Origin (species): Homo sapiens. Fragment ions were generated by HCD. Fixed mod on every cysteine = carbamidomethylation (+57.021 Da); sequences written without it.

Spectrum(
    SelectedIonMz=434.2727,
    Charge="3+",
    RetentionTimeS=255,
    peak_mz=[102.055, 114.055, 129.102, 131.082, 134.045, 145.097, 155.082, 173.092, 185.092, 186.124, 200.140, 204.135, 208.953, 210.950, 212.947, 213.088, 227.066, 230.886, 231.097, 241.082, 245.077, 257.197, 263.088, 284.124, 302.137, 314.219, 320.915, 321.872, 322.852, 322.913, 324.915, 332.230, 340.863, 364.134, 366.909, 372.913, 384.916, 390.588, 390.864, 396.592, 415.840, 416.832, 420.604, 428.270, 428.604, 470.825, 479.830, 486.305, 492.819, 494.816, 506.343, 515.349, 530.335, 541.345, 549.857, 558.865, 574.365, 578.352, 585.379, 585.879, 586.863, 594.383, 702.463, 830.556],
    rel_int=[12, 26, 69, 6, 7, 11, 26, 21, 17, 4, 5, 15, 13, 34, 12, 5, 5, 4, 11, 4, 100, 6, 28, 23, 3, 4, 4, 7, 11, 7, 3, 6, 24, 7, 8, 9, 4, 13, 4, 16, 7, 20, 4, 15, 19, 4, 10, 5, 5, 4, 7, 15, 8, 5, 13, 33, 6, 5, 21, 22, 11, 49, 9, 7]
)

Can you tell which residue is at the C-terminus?
Lysine, K.

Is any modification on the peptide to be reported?
Yes, the peptide has acetylation on the N-terminus.

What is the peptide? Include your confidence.
1. (+42.01)-AASAKKKNKKGK (prob. 0.99)

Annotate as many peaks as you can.
129.102: y1-H2O
594.383: y11 2+
558.865: y10 2+
114.055: b1
585.879: y11-H2O 2+ isotope
585.379: y11-H2O 2+
428.604: precursor-H2O 3+ isotope
185.092: b2
396.592: y11 3+
204.135: y2
428.270: precursor-H2O 3+
515.349: y9 2+
549.857: y10-H2O 2+
479.830: y8 2+
702.463: y6
372.913: y10 3+
830.556: y7
332.230: y3
574.365: y5
186.124: y2-H2O
314.219: y3-H2O